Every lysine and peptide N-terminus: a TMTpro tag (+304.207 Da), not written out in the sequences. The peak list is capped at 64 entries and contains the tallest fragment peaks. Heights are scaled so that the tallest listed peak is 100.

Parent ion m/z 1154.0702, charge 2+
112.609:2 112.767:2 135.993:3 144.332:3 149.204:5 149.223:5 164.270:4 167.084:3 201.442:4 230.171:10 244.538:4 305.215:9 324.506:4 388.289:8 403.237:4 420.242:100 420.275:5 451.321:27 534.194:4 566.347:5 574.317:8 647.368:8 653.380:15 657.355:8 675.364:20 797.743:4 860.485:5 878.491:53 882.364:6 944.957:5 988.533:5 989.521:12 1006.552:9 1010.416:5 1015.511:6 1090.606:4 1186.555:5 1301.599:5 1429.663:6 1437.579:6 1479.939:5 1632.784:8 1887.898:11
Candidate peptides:
- DPGTPENGNDQPQSDK (confidence 99%)
Elemental formula: C83[13C]14H153N23[15N]4O37 | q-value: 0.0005 | Protein match: Endomucin (Emcn, Q9R0H2) | Protein positions: 220-235 | Taxon: Mus musculus | Measured neutral mass: 2306.126 Da
Ions assigned:
420.242  b1
878.491  y5
451.321  y1
675.364  b4
653.380  y3
989.521  y6-NH3
1887.898  y15
1006.552  y6
305.215  whole tag
1632.784  y12
647.368  a4
574.317  b3
657.355  b4-H2O
1429.663  b11
1015.511  b7
1301.599  b10
566.347  y2
988.533  y6-H2O
860.485  y5-H2O

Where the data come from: Sample: Mus musculus. Recorded for this sample: strain: C57BL/6J; genotype: wild type; mixed in run: ages 6, 15, 24 and 30 months. Digestion of the proteins employed trypsin. MS instrument: Orbitrap Fusion Lumos.